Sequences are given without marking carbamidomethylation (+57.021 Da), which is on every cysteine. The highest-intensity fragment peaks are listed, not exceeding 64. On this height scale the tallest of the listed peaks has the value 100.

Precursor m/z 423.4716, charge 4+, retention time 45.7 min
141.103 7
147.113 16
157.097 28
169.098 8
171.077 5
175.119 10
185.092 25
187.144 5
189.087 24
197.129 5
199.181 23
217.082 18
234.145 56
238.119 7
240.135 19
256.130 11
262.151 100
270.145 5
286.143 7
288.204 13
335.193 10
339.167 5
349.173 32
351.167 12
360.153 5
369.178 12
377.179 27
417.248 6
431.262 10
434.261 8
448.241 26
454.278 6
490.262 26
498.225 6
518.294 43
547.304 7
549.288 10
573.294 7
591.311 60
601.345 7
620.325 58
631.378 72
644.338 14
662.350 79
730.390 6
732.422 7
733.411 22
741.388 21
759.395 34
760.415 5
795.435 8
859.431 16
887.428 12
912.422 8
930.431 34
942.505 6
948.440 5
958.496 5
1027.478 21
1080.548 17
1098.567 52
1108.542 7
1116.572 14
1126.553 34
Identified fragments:
  147.113 y(1)
  185.092 b(3)-H2O++
  234.145 y(2)
  240.135 b(2)-H2O
  349.173 y(3)
  369.178 b(3)-H2O
  448.241 y(4)
  498.225 b(4)-H2O
  547.304 y(5)
  644.338 y(11)-NH3++
  930.431 b(7)-H2O
  948.440 b(7)
  1027.478 b(8)-H2O
  1126.553 b(9)-H2O
Leading candidate: EKEEFERPVVVDSK
Estimated probability: 0.90
Modifications: none | Molecular formula: C74H119N19O26 | Precursor error: -0.0 ppm | Matched intensity: 24% | Bonds covered: 6 of 13 | Protein: Uncharacterized protein (g.20466, A0A1B6F4J5) | Residues: 61-74 | Order taken from the database: E1-R7, P8-V9

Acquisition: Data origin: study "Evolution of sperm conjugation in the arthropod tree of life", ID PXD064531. Proteolytic enzyme: trypsin. Source instrument: Orbitrap Fusion Lumos.